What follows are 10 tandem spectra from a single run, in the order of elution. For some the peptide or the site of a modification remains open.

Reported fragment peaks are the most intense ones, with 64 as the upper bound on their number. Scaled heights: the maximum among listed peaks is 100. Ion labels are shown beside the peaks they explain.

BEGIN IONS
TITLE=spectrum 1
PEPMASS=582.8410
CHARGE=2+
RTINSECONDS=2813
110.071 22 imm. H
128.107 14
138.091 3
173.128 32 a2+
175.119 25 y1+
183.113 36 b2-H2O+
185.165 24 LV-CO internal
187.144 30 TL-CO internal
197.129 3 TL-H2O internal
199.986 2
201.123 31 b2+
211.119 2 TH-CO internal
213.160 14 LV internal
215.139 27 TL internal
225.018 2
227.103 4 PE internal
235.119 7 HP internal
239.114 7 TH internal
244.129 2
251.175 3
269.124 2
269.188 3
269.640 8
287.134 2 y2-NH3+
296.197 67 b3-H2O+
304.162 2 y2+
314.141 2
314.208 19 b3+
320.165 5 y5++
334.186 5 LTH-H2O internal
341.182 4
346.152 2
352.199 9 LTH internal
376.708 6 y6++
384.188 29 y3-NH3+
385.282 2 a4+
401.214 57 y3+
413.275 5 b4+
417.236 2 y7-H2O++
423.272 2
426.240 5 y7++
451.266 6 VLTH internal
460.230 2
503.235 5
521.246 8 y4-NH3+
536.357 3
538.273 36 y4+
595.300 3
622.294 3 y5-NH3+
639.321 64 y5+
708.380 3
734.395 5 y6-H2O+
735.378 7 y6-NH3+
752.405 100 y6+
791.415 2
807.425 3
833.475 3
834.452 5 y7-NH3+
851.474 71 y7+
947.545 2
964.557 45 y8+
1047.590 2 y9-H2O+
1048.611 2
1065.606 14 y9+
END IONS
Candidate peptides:
* VTLVLTHPER, 0.99

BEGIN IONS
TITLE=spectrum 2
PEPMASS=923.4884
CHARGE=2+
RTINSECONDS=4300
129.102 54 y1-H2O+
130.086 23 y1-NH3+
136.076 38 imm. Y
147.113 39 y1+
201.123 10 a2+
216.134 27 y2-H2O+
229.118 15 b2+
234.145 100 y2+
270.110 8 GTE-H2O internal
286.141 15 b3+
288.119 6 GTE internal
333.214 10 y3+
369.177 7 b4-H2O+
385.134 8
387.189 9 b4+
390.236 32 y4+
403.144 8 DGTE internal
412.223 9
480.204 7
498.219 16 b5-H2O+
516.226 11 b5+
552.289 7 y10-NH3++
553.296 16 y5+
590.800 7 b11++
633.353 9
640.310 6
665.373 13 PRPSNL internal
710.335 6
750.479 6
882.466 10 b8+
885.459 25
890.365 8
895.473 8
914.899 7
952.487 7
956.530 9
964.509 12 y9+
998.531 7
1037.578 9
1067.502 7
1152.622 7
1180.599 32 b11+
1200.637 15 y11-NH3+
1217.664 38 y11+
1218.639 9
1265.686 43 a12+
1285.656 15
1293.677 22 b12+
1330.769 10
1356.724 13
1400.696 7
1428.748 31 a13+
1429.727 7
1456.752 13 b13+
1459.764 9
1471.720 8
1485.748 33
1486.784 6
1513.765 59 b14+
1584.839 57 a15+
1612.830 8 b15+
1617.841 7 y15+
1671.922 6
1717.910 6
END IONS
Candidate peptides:
* LDGTELPRPSNLYGVSK, 0.99

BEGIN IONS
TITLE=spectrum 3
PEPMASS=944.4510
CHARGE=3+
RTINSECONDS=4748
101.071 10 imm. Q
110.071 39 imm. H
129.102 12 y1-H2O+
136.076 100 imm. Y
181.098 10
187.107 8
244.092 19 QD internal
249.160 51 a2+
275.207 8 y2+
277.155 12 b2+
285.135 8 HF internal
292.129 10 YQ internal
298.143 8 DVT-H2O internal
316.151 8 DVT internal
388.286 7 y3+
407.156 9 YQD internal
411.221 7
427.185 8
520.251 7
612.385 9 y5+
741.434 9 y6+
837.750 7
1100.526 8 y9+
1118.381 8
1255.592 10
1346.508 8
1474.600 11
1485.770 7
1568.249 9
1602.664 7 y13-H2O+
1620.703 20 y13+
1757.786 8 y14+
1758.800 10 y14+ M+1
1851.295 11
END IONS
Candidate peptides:
* IYQDVTLGALHFEEDEDDEHSLKK, 0.90

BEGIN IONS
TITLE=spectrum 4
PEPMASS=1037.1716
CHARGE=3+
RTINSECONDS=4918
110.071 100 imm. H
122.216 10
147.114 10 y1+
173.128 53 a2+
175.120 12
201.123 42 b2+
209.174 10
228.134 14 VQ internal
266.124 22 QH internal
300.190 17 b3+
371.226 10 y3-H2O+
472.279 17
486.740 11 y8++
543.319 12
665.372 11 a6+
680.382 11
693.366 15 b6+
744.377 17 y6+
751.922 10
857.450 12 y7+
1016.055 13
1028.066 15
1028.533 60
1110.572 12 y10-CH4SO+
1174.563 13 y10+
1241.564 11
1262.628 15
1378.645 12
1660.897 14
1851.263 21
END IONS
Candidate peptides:
* SLVQQHQLVYDALGDHMTTDIHAM(ox)ELK, 0.90

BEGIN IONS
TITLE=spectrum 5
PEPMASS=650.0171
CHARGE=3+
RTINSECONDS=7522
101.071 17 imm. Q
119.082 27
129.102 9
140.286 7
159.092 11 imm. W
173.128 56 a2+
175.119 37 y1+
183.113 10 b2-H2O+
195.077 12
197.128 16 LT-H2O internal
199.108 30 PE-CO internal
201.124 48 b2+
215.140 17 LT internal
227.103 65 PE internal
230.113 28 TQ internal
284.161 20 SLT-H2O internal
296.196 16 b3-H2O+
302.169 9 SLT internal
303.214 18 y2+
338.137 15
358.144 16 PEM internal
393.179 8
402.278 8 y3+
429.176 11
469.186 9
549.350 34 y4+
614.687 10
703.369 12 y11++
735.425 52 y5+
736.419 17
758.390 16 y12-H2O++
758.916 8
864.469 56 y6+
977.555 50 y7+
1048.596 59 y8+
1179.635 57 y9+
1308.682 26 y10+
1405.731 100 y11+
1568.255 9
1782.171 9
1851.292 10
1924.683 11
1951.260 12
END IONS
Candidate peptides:
* LSLTQPEMALEWFVKR, 0.99

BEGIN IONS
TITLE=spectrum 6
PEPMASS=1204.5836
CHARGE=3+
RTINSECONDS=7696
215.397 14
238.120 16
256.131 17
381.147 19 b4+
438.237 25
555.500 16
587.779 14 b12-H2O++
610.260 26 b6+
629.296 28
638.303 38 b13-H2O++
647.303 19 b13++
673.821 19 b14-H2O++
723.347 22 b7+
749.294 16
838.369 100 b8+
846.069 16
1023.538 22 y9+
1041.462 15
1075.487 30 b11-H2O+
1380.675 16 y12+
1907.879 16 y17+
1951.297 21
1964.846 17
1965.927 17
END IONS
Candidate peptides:
* DAGHTQLDPGTVTALAVGPAEDDEIDRVTGDLSLY, 0.60

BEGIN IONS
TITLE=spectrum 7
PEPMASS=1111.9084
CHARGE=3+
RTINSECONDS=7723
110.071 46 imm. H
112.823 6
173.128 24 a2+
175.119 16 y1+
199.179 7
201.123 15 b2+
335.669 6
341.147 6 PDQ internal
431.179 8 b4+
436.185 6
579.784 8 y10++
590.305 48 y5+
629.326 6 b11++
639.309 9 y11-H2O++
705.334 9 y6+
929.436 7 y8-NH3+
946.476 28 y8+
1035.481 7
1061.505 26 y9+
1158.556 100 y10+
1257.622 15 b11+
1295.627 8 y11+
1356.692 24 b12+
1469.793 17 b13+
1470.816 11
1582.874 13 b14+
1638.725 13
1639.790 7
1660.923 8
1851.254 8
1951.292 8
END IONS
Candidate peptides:
* SIDDISLIRDEVILIGATNHPDQLDSAAWR, 0.90

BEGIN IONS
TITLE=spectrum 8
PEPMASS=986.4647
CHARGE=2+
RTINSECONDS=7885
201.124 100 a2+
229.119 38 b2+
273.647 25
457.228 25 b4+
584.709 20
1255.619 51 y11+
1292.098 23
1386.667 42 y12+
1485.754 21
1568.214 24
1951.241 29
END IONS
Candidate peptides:
* DILDEMGPYLYGGEMIR, 0.90

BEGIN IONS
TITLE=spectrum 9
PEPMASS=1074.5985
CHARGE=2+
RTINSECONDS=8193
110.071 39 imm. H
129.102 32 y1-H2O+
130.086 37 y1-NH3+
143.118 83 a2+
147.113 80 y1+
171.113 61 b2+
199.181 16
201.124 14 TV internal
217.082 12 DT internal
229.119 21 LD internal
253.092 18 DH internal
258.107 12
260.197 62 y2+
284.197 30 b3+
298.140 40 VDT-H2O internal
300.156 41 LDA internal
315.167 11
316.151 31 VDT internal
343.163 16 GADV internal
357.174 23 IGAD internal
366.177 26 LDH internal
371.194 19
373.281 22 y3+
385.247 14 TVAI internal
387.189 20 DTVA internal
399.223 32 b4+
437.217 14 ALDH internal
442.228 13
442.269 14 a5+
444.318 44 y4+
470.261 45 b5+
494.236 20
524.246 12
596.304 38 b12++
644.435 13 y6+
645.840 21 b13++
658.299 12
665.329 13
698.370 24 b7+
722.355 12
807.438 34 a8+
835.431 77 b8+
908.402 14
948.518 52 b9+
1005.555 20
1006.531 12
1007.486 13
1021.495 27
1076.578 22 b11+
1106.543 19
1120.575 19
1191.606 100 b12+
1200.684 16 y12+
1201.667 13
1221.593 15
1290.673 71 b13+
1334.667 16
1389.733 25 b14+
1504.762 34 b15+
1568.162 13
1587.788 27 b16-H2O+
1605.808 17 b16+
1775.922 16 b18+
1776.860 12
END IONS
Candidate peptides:
* AVLDALDHIGADVVDTVAIIK, 0.99

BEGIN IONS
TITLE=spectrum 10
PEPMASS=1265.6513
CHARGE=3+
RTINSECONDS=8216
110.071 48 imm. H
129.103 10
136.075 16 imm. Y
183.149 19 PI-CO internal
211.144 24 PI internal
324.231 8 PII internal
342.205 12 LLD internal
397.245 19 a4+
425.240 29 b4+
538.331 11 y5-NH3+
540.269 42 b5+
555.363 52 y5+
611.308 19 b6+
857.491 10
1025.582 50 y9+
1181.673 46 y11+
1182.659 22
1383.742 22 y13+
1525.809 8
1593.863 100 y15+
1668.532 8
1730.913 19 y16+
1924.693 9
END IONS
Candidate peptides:
* (pyro)-QSLLDAPIIEKGDYEYFVHPISDGVPMLEPGLLR, 0.90

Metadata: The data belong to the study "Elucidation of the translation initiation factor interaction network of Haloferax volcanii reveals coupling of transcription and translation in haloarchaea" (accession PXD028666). Sampled organism(s): Haloferax volcanii. Nickel-chelating Sepharose affinity eluates dialyzed, trypsin digested, C18 desalted; nanoLC on 50 cm C18 column, Orbitrap Velos Pro, data-dependent CID or HCD MS/MS; Proteome Discoverer SEQUEST search. Recorded for this sample: material: cytoplasmic extract, nickel affinity eluate; extract: His6-tag co-affinity isolation, tryptic digest. Peptides were produced with trypsin as the protease. MS2 spectra: HCD, acquired on LTQ Orbitrap Velos.